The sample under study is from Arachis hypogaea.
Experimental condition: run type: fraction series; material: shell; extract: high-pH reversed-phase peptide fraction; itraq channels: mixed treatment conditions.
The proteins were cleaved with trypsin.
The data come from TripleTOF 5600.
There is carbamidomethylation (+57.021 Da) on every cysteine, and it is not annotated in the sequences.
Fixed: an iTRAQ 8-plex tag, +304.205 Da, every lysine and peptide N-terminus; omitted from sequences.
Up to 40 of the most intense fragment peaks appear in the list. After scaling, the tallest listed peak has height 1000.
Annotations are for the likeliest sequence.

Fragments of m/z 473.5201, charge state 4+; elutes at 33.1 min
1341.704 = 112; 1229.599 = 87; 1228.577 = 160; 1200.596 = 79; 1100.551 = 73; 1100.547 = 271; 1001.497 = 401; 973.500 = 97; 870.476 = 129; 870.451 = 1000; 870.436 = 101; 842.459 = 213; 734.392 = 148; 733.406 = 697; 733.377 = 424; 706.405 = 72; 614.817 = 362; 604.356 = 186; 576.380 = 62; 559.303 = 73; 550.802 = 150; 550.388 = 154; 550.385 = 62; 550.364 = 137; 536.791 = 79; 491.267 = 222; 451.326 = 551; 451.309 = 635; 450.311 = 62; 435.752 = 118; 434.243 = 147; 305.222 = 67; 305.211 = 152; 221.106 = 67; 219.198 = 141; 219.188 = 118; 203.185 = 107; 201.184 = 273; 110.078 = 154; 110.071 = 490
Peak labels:
y1 +K: 451.326
y2 +V: 550.388
b2 +EG: 491.267
b3 +L: 604.356
b4 +E: 733.406
b5 +H: 870.451
b6 +M: 1001.497
b7 +V: 1100.551
b8++ +Q: 614.817
b9 +L: 1341.704
a5: 842.459
a6: 973.500
imm(H): 110.071
cleaved tag: 305.211
Rank 1: EGLEHMVQLVK - very high, 99%
Calculated mass: 1890.0858 Da; Backbone bonds with an ion: 9 of 10; Order not shown by the fragments: E1-G2